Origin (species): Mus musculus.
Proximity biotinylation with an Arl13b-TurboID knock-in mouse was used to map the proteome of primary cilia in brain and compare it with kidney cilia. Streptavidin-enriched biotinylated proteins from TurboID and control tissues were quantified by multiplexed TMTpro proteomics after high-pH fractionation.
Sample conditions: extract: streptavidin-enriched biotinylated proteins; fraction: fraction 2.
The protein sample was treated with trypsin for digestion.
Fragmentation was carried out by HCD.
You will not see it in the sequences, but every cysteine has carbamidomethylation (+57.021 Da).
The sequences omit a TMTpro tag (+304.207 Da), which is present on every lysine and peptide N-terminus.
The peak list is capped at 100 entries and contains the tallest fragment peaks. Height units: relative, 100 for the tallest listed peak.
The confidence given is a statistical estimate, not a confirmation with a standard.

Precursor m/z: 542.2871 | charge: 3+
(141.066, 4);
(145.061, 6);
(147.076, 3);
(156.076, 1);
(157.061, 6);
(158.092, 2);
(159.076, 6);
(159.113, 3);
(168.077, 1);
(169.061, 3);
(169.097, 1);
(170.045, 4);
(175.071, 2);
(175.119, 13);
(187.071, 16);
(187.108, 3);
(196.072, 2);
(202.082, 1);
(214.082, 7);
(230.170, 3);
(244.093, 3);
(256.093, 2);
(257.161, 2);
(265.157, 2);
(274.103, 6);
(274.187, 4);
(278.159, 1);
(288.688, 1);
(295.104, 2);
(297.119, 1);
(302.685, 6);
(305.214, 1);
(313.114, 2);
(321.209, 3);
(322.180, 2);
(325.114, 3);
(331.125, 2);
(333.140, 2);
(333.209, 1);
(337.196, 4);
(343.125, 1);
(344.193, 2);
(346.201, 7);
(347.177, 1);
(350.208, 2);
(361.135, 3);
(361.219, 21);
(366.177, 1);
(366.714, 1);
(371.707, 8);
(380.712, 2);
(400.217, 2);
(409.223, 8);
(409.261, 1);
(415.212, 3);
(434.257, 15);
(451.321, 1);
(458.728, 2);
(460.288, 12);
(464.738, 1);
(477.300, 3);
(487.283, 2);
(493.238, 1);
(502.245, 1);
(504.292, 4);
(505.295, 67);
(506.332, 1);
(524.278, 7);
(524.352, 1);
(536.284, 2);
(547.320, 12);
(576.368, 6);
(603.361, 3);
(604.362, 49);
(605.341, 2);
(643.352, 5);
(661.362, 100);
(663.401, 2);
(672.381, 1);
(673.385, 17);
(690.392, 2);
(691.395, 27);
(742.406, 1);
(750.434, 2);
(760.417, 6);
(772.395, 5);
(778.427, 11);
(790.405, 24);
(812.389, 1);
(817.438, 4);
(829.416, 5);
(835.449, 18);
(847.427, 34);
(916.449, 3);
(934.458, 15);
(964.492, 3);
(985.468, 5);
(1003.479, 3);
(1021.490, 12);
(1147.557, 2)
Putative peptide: EAVSSGEGGSVSVR [99%]
PTMs: only the fixed ones | Chemical formula: C60[13C]7H114N18[15N]2O26 | Monoisotopic mass: 1623.8389 Da | Precursor error: +0.4 ppm | Share of listed intensity explained: 83% | Protein: G protein-regulated inducer of neurite outgrowth 1 (Gprin1, Q3UNH4) | Observed mass: 1623.839 Da | Residues whose order the peaks leave open: none
Ion assignments: 145.06 -> int. SG, 147.08 -> int. SS-28, 157.06 -> int. SS-18, 158.09 -> y1-17, 159.08 -> int. GE-28, 159.11 -> int. VS-28, 169.06 -> int. GE-18, 169.10 -> int. VS-18, 175.07 -> int. SS, 175.12 -> y1, 187.07 -> int. GE, 187.11 -> int. VS, 202.08 -> int. GGS, 244.09 -> int. GEG, 256.09 -> int. SGE-18, 257.16 -> y2-17, 265.16 -> y5-18(2+), 274.10 -> int. SGE, 274.19 -> y2, 305.21 -> tag ion, 322.18 -> y7-18(2+), 331.13 -> int. SGEG, 344.19 -> y3-17, 361.14 -> int. SSGE, 361.22 -> y3, 415.21 -> y9-18(2+), 434.26 -> b1, 458.73 -> y10-18(2+), 460.29 -> y4, 477.30 -> a2, 487.28 -> b2-18, 502.25 -> y11-18(2+), 505.30 -> b2, 536.28 -> p-18(3+), 547.32 -> y5, 576.37 -> a3, 604.36 -> b3, 643.35 -> y7-18, 661.36 -> y7, 663.40 -> a4, 673.39 -> b4-18, 691.40 -> b4, 750.43 -> a5, 760.42 -> b5-18, 772.40 -> y8-18, 778.43 -> b5, 790.41 -> y8, 817.44 -> b6-18, 829.42 -> y9-18, 835.45 -> b6, 847.43 -> y9, 916.45 -> y10-18, 934.46 -> y10, 964.49 -> b7, 1003.48 -> y11-18, 1021.49 -> y11, 1147.56 -> b10-18